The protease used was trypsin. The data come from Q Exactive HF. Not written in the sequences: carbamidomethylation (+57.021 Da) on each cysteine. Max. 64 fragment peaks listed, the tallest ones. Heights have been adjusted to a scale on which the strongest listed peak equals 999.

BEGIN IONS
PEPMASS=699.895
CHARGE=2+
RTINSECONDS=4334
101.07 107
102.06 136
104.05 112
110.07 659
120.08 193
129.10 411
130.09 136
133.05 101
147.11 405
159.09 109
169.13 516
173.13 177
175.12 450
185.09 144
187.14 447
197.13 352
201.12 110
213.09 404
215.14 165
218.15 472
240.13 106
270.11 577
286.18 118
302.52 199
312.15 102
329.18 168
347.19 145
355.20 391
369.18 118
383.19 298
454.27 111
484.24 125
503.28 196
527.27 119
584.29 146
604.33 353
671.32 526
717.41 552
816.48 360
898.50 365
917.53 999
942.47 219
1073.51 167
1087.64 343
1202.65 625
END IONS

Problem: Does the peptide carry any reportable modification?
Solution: No, nothing to report.

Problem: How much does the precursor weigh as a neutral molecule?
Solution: Multiplying (m/z − 1.00728) by 2 gives a neutral mass of 1397.775 Da.

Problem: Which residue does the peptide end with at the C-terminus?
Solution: Lysine, K.

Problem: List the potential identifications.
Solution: VPDGLTVLTGVEAK (confidence 99%)

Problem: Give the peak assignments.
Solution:
- y1 +K, 147.11
- y2 +A, 218.15
- y3 +E, 347.19
- y5 +GV, 503.28
- y6 +T, 604.33
- y7 +L, 717.41
- y8 +V, 816.48
- y9 +T, 917.53
- y11 +GL, 1087.64
- y12 +D, 1202.65
- b2 +VP, 197.13
- b3 +D, 312.15
- b4 +G, 369.18
- y1-H2O, 129.10
- y1-NH3, 130.09
- y2-NH3, 201.12
- y3-H2O, 329.18
- a2, 169.13
- int PD-CO, 185.09
- int LT-CO, 187.14
- int PD, 213.09
- int LT, 215.14
- int PDG, 270.11
- int PDGL, 383.19
- int PDGLT, 484.24
- Imm-E, 102.06

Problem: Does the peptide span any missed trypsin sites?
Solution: Zero.